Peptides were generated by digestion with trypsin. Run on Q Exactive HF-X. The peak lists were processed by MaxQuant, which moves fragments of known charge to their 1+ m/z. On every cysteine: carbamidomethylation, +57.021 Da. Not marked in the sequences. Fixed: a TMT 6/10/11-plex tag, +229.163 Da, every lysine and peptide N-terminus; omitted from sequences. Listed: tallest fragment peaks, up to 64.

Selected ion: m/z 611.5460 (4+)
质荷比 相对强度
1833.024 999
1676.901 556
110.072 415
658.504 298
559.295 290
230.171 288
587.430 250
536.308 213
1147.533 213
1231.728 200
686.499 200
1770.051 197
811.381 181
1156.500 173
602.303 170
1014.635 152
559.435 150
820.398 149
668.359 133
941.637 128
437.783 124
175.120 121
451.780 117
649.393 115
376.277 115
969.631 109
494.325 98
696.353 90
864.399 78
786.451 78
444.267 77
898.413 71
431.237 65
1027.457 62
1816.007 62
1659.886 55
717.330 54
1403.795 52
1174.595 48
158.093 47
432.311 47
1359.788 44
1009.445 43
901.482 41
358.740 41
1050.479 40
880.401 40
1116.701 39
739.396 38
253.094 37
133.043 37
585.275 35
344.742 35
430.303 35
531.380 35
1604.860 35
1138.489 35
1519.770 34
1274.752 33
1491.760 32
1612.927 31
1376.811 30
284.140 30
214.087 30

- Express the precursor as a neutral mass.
  Applying (m/z − 1.00728) × 4 yields 2442.155 Da.

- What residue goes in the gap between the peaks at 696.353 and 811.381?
  The match is aspartate (D): gap 115.028, residue mass 115.027.

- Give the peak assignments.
  376.277 y1, 536.308 y2, 649.393 y3, 786.451 y4, 901.482 y5, 1174.595 y7, 444.267 b2, 559.295 b3, 696.353 b4, 811.381 b5, 898.413 b6, 1027.457 b7, 1156.500 b8, 880.401 b6-H2O, 1009.445 b7-H2O, 1138.489 b8-H2O, 668.359 a4, 110.072 imm(H), 133.043 imm(C(cam)), 230.171 whole tag

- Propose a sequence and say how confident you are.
  VDDHDSEEICLDHLCK
Reliability: almost certain
Other candidates: -

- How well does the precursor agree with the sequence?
  Since the calculated m/z is 611.5463, the error works out to -0.5 ppm.